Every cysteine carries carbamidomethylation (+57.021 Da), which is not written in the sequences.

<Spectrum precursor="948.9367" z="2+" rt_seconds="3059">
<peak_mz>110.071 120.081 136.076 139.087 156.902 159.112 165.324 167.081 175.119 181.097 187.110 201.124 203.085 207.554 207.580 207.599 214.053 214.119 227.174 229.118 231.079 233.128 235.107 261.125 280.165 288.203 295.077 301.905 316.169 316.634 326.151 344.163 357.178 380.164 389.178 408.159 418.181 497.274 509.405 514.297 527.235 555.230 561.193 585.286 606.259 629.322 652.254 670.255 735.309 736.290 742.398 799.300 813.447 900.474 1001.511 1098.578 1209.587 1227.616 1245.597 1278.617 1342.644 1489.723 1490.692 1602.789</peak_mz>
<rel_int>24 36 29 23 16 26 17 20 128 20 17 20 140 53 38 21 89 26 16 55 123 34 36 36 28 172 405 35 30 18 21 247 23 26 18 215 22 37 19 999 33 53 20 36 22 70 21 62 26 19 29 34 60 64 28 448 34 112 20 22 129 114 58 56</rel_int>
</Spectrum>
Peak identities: 175.119 [y1 +R], 288.203 [y2 +L], 514.297 [y4 +PE], 629.322 [y5 +D], 742.398 [y6 +L], 813.447 [y7 +A], 900.474 [y8 +S], 1001.511 [y9 +T], 1098.578 [y10 +P], 1227.616 [y11 +E], 1342.644 [y12 +D], 1489.723 [y13 +F], 1602.789 [y14 +L], 295.077 [b2 +M(+15.99)M(+15.99)], 408.159 [b3 +L], 555.230 [b4 +F], 670.255 [b5 +D], 799.300 [b6 +E], 497.274 [y4-NH3], 231.079 [b2-CH4SO], 344.163 [b3-CH4SO], 606.259 [b5-CH4SO], 652.254 [b5-H2O], 380.164 [a3], 527.235 [a4], 201.124 [int(LD-CO)], 229.118 [int(LD)], 261.125 [int(M(+15.99)L)], 357.178 [int(PTSA)], 585.286 [int(PTSALD)], 120.081 [imm. F]
Top hit: M(+15.99)M(+15.99)LFDEPTSALDPELR (0.99)
Molecular formula: C81H129N19O29S2
Precursor mass error: -3.0 ppm
Share of listed intensity explained: 79%
Bond coverage: 13 of 15
Neutral mass: 1895.859 Da
Order taken from the database: P13-E14

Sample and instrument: The proteins underwent trypsin digestion. Fragment spectra were generated by HCD and measured on Q Exactive.